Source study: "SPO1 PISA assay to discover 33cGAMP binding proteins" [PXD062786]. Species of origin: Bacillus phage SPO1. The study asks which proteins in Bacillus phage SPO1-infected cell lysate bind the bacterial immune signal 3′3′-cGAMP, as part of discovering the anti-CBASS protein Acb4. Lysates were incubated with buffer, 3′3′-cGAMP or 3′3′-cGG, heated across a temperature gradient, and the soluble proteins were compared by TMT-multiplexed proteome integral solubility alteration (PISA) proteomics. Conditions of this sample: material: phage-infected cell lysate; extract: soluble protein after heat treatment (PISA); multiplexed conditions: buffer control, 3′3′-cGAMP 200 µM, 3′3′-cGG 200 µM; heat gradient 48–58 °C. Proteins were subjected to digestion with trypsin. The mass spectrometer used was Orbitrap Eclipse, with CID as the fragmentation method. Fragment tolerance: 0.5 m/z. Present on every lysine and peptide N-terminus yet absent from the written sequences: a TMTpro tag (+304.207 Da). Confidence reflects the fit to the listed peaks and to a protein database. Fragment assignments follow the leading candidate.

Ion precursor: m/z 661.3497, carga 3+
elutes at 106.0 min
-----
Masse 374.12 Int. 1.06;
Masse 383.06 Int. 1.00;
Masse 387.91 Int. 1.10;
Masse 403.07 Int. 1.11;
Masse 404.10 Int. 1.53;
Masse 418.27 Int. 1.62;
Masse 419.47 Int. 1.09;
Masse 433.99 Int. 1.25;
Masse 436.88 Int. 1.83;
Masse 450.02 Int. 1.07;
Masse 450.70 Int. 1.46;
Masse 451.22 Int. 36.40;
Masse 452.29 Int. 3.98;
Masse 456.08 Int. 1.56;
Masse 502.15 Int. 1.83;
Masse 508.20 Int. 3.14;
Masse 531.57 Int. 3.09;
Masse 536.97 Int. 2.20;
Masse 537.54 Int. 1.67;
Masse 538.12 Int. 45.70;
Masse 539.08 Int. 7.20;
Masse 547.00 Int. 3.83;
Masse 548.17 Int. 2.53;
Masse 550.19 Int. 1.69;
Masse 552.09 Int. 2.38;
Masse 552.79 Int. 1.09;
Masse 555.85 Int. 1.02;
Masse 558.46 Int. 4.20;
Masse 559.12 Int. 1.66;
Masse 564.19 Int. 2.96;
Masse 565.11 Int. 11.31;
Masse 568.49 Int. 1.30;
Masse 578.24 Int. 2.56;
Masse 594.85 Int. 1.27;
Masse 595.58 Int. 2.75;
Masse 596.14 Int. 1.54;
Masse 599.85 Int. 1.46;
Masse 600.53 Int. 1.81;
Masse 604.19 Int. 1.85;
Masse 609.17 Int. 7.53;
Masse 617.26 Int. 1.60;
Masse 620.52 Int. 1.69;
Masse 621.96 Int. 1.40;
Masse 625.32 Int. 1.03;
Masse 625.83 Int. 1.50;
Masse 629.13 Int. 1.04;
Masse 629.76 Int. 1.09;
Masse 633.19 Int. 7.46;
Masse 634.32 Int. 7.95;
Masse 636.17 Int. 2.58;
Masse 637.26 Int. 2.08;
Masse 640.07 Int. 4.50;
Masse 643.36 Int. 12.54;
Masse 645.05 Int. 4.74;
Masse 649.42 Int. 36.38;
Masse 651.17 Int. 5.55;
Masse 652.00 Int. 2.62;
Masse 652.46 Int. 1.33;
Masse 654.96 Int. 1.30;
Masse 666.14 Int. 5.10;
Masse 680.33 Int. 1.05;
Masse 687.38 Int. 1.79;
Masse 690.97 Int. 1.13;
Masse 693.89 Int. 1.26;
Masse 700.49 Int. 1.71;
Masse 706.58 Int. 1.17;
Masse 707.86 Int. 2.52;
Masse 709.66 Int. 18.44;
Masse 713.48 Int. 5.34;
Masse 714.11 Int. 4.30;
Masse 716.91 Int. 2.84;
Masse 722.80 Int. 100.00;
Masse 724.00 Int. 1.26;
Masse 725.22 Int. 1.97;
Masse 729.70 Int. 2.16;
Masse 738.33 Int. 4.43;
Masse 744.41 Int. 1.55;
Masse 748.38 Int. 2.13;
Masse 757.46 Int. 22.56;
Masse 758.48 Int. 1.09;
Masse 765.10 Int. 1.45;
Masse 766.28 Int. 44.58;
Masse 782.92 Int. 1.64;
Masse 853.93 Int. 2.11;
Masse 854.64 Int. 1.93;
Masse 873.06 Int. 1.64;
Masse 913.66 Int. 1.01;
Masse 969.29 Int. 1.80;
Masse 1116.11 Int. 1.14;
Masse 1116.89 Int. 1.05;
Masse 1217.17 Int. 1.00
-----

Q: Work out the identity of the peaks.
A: 451.22 is y1 +K, 538.12 is y2 +S, 651.17 is y3 +L, 565.11 is y7(2+), 578.24 is b3 +VSS, 609.17 is b8(2+), 666.14 is b9(2+) +N, 722.80 is b10(2+) +L, 766.28 is b11(2+) +S, 633.19 is y3-H2O, 634.32 is y3-NH3, 757.46 is b11-H2O(2+), 452.29 is y1 M+1, 539.08 is y2 M+1, 652.00 is y3 M+1

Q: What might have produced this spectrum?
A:
  VSSFEDM(+15.99)TNLSK	99%

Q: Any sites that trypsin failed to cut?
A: The peptide contains none.